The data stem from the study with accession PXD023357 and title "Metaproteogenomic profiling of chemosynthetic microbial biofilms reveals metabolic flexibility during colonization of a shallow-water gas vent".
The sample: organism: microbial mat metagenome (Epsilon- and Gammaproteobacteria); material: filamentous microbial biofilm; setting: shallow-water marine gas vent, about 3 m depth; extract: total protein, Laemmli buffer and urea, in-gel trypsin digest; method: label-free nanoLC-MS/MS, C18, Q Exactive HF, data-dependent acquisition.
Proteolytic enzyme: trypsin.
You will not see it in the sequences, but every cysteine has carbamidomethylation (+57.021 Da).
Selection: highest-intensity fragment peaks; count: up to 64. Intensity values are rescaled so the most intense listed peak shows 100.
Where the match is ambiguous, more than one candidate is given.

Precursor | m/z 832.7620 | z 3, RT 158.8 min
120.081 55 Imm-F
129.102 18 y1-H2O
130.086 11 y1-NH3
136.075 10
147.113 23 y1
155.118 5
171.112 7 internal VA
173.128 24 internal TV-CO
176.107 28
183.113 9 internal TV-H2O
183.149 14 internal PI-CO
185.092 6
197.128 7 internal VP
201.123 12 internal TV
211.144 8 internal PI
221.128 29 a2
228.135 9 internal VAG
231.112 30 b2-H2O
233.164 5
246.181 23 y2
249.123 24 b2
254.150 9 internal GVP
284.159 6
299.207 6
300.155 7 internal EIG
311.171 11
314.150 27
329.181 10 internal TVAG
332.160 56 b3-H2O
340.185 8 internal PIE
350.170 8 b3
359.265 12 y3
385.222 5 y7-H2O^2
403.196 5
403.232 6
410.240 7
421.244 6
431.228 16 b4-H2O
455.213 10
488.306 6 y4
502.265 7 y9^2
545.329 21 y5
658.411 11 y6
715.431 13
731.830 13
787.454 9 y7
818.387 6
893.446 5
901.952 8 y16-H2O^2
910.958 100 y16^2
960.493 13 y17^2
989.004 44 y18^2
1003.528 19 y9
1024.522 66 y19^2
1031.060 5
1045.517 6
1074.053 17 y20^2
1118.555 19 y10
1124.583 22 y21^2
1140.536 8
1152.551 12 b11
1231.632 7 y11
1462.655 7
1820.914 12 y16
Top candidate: FTTVAGVPIEDLLDSEEIGEIVK with a sodium ion in place of a proton (+21.982 Da) (unlocalised)
Confidence: strong, 90%